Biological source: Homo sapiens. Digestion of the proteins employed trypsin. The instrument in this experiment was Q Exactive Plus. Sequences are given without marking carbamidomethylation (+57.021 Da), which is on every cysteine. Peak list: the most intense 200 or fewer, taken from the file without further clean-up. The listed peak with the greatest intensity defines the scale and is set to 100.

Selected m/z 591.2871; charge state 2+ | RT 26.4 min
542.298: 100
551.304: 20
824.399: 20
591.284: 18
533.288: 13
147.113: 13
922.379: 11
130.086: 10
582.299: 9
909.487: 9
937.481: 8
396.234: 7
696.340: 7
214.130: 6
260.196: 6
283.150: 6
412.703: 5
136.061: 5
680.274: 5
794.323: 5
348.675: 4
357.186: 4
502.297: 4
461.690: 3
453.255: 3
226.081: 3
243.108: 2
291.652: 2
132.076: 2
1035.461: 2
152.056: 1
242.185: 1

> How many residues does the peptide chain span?
The peptide is 10 residues long.

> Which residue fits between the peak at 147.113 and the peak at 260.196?
The two peaks differ by 113.083; this matches leucine or isoleucine (L/I), residue mass 113.084.

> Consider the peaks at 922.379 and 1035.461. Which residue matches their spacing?
The gap comes to 113.082. The residue that fits is leucine or isoleucine (L/I), residue mass 113.084.

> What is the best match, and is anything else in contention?
RGS(+79.97)IGENQIK (confidence 0.99)

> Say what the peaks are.
542.298: precursor-H3PO4^2, 824.399: b8-H3PO4, 591.284: precursor^2, 147.113: y1, 922.379: b8, 130.086: y1-NH3, 582.299: b6-H3PO4, 937.481: b9-H3PO4, 396.234: b4-H3PO4, 696.340: b7-H3PO4, 214.130: b2, 260.196: y2, 283.150: b3-H3PO4, 412.703: b8-H3PO4^2, 680.274: b6, 794.323: b7, 348.675: b7-H3PO4^2, 502.297: y4, 461.690: b8^2, 453.255: b5-H3PO4, 243.108: internal NQ, 291.652: b6-H3PO4^2, 1035.461: b9, 242.185: y2-H2O

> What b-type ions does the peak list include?
b2, b6, b7, b8 and b9.

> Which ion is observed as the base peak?
The annotation at m/z 542.298 is precursor-H3PO4^2, which stands for the whole peptide after loss of phosphoric acid.